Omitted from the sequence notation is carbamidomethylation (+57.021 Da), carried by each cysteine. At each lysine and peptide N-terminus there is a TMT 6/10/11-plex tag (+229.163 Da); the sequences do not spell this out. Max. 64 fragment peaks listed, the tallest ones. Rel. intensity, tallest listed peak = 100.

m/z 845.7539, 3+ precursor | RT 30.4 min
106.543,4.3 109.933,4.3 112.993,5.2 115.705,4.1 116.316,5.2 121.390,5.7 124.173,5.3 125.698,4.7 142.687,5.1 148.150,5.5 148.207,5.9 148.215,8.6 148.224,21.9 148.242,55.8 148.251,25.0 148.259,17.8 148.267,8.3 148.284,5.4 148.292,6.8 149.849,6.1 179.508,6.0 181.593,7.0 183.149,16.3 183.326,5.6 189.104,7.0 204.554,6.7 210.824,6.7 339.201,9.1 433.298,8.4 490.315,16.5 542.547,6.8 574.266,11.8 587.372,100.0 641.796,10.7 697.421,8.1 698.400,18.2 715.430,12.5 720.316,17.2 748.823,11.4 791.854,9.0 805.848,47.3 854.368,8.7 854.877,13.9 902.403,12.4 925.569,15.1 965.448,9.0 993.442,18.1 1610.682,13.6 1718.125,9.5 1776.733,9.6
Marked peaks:
433.298	y_2
490.315	y_3
587.372	y_4
715.430	y_5
925.569	y_7
993.442	b_6
574.266	b_8++
720.316	b_10++
748.823	b_11++
1610.682	b_12
805.848	b_12++
854.368	b_13++
698.400	y_5-NH3
902.403	b_14-NH3++
965.448	a_6
339.201	internal-PIQ
854.877	b_13++ iso1
What it could be:
1. RCESCAPGYEGNPIQPGGK [very high]
Calculated mass: 2534.2412 Da
Precursor error: -0.5 ppm
Share of listed intensity explained: 52%
From protein: Heparan sulfate proteoglycan 2 (HSPG2, A0ABI8AJX6)
Residues: 867-885
Species: Felis catus
Observed mass: 2534.240 Da
Stretches of unproven order: R1-A6, P7-G8, Y9-E10, G18-K19

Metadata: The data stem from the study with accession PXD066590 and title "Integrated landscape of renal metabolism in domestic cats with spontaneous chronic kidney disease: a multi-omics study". The sample derives from Felis catus. Experimental condition: material: kidney medulla. Digestion of the proteins employed trypsin. What were the spectra measured on? Orbitrap Fusion Lumos.